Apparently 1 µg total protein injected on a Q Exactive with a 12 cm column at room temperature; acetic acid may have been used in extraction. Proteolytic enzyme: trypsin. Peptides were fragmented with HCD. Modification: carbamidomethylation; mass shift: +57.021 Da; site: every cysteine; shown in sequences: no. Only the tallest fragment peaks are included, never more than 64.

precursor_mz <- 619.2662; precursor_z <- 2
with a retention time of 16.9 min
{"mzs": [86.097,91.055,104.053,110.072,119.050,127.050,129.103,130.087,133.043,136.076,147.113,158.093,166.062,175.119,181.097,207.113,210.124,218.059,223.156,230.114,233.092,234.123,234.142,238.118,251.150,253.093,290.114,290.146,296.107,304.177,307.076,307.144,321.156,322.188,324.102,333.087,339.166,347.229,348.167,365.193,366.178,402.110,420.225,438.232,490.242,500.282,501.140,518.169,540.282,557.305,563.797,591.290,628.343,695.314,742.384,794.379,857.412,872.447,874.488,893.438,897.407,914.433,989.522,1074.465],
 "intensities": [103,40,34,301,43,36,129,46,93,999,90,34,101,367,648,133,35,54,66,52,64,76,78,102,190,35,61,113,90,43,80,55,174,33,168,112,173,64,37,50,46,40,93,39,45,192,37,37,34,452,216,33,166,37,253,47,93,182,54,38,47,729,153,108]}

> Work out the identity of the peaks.
- y1 +R, 175.12
- y2 +D, 290.15
- y4 +PI, 500.28
- y5 +G, 557.31
- y6 +A, 628.34
- y7 +N, 742.38
- y8 +D, 857.41
- y9 +G, 914.43
- y10 +C, 1074.47
- b2 +YC, 324.10
- y1-NH3, 158.09
- y5-NH3, 540.28
- y9-NH3, 897.41
- a2, 296.11
- int. CG, 218.06
- int. CGD, 333.09
- imm(L/I), 86.10
- imm(C(cam)), 133.04
- imm(Y), 136.08

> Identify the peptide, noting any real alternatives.
YCGDNAGPIDR (0.99)

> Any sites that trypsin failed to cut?
It has none.

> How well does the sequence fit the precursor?
Theoretical m/z 619.2669; mass error -1.2 ppm.